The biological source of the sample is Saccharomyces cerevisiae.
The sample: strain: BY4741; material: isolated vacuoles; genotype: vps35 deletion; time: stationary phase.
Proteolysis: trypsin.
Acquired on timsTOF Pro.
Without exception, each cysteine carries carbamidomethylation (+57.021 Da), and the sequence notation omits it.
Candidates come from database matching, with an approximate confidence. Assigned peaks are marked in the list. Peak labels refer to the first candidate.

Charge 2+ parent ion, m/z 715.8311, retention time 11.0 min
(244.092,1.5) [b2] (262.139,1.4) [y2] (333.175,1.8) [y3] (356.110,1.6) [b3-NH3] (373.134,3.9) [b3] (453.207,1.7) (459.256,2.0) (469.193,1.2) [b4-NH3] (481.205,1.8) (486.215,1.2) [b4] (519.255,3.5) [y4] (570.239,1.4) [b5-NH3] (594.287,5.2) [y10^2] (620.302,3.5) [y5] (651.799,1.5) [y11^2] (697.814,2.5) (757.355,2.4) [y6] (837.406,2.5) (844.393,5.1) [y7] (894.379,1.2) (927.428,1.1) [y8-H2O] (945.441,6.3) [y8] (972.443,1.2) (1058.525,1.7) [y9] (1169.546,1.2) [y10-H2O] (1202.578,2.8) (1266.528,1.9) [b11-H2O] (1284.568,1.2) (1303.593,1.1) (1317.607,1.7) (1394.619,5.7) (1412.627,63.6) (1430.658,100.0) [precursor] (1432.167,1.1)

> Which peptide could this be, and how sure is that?
QDELTSHTWADK (firm)

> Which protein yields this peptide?
Autophagy-related protein 27 (ATG27, P46989), residues 141 to 152.